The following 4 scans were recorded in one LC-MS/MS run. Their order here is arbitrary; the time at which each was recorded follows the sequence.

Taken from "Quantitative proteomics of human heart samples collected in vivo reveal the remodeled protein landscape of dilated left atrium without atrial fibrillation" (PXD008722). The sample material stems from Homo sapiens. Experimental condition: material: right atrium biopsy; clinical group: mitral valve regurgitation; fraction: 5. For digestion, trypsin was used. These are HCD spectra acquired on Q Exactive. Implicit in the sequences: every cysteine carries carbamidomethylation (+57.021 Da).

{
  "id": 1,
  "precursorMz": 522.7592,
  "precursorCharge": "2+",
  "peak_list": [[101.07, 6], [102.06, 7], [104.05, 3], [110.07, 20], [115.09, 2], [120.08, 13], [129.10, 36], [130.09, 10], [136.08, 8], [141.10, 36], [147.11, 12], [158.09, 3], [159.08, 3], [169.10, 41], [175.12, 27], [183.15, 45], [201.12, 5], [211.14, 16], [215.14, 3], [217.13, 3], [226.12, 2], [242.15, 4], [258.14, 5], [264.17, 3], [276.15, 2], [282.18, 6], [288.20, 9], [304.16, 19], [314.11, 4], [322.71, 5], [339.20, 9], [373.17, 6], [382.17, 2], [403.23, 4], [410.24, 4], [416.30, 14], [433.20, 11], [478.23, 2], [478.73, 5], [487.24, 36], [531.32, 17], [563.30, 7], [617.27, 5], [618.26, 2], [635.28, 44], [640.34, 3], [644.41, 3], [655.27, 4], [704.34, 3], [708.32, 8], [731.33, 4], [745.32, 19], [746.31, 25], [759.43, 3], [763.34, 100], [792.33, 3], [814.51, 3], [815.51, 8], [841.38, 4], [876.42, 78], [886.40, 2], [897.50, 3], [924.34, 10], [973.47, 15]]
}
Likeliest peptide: APIQW[Oxidation]EER - very likely, 90%
What each peak is: 175.12 = y1 +R, 304.16 = y2 +E, 433.20 = y3 +E, 635.28 = y4 +W[Oxidation], 763.34 = y5 +Q, 382.17 = y5++, 876.42 = y6 +I, 973.47 = y7 +P, 487.24 = y7++, 169.10 = b2 +AP, 282.18 = b3 +I, 410.24 = b4 +Q, 158.09 = y1-NH3, 617.27 = y4-H2O, 618.26 = y4-NH3, 745.32 = y5-H2O, 746.31 = y5-NH3, 373.17 = y5-H2O++, 478.23 = y7-H2O++, 478.73 = y7-NH3++, 264.17 = b3-H2O, 141.10 = a2, 183.15 = int(PI-CO), 211.14 = int(PI), 242.15 = int(IQ), 339.20 = int(PIQ), 101.07 = imm(Q), 102.06 = imm(E)
Eluted at 20.5 min

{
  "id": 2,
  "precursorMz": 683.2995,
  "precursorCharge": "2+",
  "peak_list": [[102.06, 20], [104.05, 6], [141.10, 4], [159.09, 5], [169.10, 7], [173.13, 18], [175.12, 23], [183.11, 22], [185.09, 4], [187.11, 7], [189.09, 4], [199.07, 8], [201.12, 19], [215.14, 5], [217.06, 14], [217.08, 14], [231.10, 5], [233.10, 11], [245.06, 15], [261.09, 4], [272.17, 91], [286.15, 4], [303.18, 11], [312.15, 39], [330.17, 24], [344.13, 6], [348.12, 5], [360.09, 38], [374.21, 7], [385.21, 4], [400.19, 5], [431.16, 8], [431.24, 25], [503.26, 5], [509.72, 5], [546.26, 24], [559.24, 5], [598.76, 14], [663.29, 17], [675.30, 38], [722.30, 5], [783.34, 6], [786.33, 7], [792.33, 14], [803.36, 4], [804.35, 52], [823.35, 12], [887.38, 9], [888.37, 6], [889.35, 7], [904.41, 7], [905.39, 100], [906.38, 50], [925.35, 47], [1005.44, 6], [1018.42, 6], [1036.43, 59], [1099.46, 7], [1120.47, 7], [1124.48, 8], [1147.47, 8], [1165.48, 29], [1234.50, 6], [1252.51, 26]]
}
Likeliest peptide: LSEMTEQ[Deamidated]DQQR - near certain, 99%
What each peak is: 175.12 = y1 +R, 303.18 = y2 +Q, 431.24 = y3 +Q, 546.26 = y4 +D, 675.30 = y5 +Q[Deamidated], 804.35 = y6 +E, 905.39 = y7 +T, 1036.43 = y8 +M, 1165.48 = y9 +E, 1252.51 = y10 +S, 201.12 = b2 +LS, 330.17 = b3 +E, 286.15 = y2-NH3, 786.33 = y6-H2O, 887.38 = y7-H2O, 888.37 = y7-NH3, 1018.42 = y8-H2O, 509.72 = y8-H2O++, 1147.47 = y9-H2O, 1234.50 = y10-H2O, 183.11 = b2-H2O, 312.15 = b3-H2O, 173.13 = a2, 189.09 = int(SE-CO), 199.07 = int(SE-H2O), 217.08 = int(SE), 231.10 = int(TE), 233.10 = int(MT), 261.09 = int(EM), 348.12 = int(SEM), 102.06 = imm(E), 104.05 = imm(M)
Eluted at 15.1 min

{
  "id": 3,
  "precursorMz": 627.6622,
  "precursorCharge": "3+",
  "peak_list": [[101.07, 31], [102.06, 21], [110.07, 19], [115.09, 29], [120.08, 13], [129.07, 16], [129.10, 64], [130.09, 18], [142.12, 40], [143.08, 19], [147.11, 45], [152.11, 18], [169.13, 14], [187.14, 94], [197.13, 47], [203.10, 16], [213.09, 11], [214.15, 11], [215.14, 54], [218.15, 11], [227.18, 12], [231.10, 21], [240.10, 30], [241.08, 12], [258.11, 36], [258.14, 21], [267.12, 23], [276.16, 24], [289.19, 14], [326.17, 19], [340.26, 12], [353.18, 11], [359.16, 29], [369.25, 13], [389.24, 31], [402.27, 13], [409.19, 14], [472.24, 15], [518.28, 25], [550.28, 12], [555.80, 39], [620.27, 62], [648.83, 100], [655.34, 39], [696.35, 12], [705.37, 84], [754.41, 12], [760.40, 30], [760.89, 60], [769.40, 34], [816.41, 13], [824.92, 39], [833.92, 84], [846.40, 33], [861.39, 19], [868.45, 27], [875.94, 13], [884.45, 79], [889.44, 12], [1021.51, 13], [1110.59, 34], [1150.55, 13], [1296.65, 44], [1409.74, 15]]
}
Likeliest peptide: LTEQLGEGGKNVHELEK - near certain, 99%
What each peak is: 147.11 = y1 +K, 276.16 = y2 +E, 389.24 = y3 +L, 518.28 = y4 +E, 655.34 = y5 +H, 754.41 = y6 +V, 868.45 = y7 +N, 1110.59 = y10 +GGK, 555.80 = y10++, 1296.65 = y12 +GE, 648.83 = y12++, 1409.74 = y13 +L, 705.37 = y13++, 769.40 = y14++ +Q, 833.92 = y15++ +E, 884.45 = y16++ +T, 215.14 = b2 +LT, 472.24 = b4 +EQ, 129.10 = y1-H2O, 130.09 = y1-NH3, 258.14 = y2-H2O, 760.40 = y14-H2O++, 760.89 = y14-NH3++, 824.92 = y15-H2O++, 875.94 = y16-NH3++, 197.13 = b2-H2O, 326.17 = b3-H2O, 187.14 = a2, 203.10 = int(TE-CO), 213.09 = int(TE-H2O), 231.10 = int(TE), 240.10 = int(EQ-H2O), 258.11 = int(EQ), 359.16 = int(TEQ), 101.07 = imm(Q), 102.06 = imm(E), 110.07 = imm(H)
Eluted at 20.2 min

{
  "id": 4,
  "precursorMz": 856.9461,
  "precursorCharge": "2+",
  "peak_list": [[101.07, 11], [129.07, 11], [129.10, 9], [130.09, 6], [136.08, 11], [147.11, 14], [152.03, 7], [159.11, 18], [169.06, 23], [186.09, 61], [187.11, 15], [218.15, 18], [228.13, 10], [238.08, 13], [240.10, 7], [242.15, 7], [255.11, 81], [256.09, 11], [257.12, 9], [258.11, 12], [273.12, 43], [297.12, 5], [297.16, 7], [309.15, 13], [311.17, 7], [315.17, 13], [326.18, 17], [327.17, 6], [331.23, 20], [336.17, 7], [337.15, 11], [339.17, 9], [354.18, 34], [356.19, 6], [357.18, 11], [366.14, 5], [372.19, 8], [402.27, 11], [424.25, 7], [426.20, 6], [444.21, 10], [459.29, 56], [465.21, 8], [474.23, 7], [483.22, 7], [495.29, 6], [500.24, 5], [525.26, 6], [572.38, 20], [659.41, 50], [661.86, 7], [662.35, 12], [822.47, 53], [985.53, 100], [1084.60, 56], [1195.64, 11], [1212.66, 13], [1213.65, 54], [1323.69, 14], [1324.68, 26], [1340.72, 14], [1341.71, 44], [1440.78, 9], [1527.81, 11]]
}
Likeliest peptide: GQSVQQ[Deamidated]VYYSIGALAK - very likely, 95%
What each peak is: 147.11 = y1 +K, 218.15 = y2 +A, 331.23 = y3 +L, 402.27 = y4 +A, 459.29 = y5 +G, 572.38 = y6 +I, 659.41 = y7 +S, 822.47 = y8 +Y, 985.53 = y9 +Y, 1084.60 = y10 +V, 1213.65 = y11 +Q[Deamidated], 1341.71 = y12 +Q, 1440.78 = y13 +V, 1527.81 = y14 +S, 186.09 = b2 +GQ, 273.12 = b3 +S, 372.19 = b4 +V, 500.24 = b5 +Q, 129.10 = y1-H2O, 130.09 = y1-NH3, 1195.64 = y11-H2O, 1323.69 = y12-H2O, 1324.68 = y12-NH3, 662.35 = y12-H2O++, 169.06 = b2-NH3, 255.11 = b3-H2O, 256.09 = b3-NH3, 354.18 = b4-H2O, 483.22 = b5-NH3, 129.07 = int(GA), 159.11 = int(SV-CO), 187.11 = int(SV), 228.13 = int(VQ), 242.15 = int(IGA), 258.11 = int(QQ[Deamidated]), 297.16 = int(QSV-H2O), 315.17 = int(QSV), 357.18 = int(VQQ[Deamidated]), 444.21 = int(SVQQ[Deamidated]), 101.07 = imm(Q), 136.08 = imm(Y)
Eluted at 51.6 min